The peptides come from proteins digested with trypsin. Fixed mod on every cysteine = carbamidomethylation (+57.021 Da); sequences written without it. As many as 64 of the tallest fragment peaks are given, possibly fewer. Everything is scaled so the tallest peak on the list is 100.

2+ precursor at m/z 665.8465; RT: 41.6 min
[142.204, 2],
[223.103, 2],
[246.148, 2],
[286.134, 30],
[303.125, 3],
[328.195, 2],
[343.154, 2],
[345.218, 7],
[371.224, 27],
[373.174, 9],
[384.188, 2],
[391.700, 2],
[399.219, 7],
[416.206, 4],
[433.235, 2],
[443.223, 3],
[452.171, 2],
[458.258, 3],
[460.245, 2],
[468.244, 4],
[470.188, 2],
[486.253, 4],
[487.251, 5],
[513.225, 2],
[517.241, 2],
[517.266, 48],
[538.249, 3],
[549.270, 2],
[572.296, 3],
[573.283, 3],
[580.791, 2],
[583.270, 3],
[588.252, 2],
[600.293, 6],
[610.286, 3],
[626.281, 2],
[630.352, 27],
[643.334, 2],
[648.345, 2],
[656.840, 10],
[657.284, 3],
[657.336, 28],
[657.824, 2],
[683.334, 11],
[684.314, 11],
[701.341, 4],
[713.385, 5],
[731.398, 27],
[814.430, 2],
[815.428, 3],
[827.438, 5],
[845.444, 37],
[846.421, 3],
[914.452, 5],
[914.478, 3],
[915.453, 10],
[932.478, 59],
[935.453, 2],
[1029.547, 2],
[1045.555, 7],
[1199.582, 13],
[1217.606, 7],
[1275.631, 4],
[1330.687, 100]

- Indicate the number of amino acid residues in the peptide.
  The peptide has 13 residues.

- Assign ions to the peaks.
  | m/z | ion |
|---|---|
| 345.22 | y3 |
| 460.25 | y4 |
| 517.27 | y5 |
| 630.35 | y6 |
| 731.40 | y7 |
| 845.44 | y8 |
| 932.48 | y9 |
| 1045.56 | y10 |
| 580.79 | y11^2 |
| 1217.61 | y12 |
| 286.13 | b3 |
| 399.22 | b4 |
| 486.25 | b5 |
| 600.29 | b6 |
| 701.34 | b7 |
| 814.43 | b8 |
| 328.20 | y3-NH3 |
| 443.22 | y4-NH3 |
| 713.39 | y7-H2O |
| 827.44 | y8-H2O |
| 914.48 | y9-H2O |
| 915.45 | y9-NH3 |
| 1199.58 | y12-H2O |
| 468.24 | b5-H2O |
| 583.27 | b6-NH3 |
| 683.33 | b7-H2O |
| 684.31 | b7-NH3 |
| 371.22 | a4 |
| 458.26 | a5 |
| 572.30 | a6 |
| 656.84 | parent-H2O^2 |
| 657.34 | parent-NH3^2 |
| 1330.69 | parent |
| 303.13 | internal SNT |

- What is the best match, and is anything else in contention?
  LGDISNTIGDVAR (prob. 99%)